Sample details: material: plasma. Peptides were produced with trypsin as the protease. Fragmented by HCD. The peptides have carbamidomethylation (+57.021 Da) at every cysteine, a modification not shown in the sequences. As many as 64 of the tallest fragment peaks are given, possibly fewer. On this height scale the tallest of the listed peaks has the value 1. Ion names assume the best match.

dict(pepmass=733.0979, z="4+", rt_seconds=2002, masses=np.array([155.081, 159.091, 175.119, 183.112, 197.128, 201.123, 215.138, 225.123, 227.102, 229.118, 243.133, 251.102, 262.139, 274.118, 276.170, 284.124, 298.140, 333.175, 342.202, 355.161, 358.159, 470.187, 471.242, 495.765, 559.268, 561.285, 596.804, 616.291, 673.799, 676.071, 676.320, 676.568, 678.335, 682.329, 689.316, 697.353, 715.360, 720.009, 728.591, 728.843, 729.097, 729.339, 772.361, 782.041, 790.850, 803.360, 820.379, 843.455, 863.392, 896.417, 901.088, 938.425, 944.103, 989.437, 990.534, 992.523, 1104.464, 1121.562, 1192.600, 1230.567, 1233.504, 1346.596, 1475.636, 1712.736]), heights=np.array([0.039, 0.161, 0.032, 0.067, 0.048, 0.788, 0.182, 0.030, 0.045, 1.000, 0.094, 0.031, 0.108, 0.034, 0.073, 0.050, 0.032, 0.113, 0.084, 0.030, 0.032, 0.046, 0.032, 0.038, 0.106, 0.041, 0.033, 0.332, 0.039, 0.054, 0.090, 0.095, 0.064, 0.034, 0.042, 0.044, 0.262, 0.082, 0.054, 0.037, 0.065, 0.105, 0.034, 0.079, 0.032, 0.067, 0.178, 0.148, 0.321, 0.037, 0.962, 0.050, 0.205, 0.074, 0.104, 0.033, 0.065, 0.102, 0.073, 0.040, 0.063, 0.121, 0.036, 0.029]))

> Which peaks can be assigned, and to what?
262.14 -> y2 +DK, 333.18 -> y3 +A, 559.27 -> y5 +PE, 616.29 -> y6 +G, 715.36 -> y7 +V, 843.46 -> y8 +K, 495.77 -> y9(2+) +F, 1121.56 -> y10 +M, 561.29 -> y10(2+), 1192.60 -> y11 +A, 596.80 -> y11(2+), 678.34 -> y12(2+) +Y, 720.01 -> y20(3+), 782.04 -> y21(3+) +W, 820.38 -> y22(3+) +D, 863.39 -> y23(3+) +E, 901.09 -> y24(3+) +L, 676.07 -> y24(4+), 944.10 -> y25(3+) +E, 229.12 -> b2 +VE, 342.20 -> b3 +L, 471.24 -> b4 +E, 697.35 -> y7-H2O, 201.12 -> a2, 728.59 -> prec-H2O(4+), 728.84 -> prec-NH3(4+), 155.08 -> GP internal, 215.14 -> EL-CO internal, 225.12 -> EL-H2O internal, 227.10 -> PE internal, 243.13 -> EL internal, 276.17 -> FK internal, 284.12 -> GPE internal, 298.14 -> PEA internal, 355.16 -> GPEA internal, 358.16 -> LED internal, 159.09 -> imm(W), 676.32 -> y24(4+) 13C, 676.57 -> y24(4+) 13C2, 729.10 -> prec-NH3(4+) 13C

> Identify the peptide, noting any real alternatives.
VELEDWNGRTSTADYAMFKVGPEADK [confident]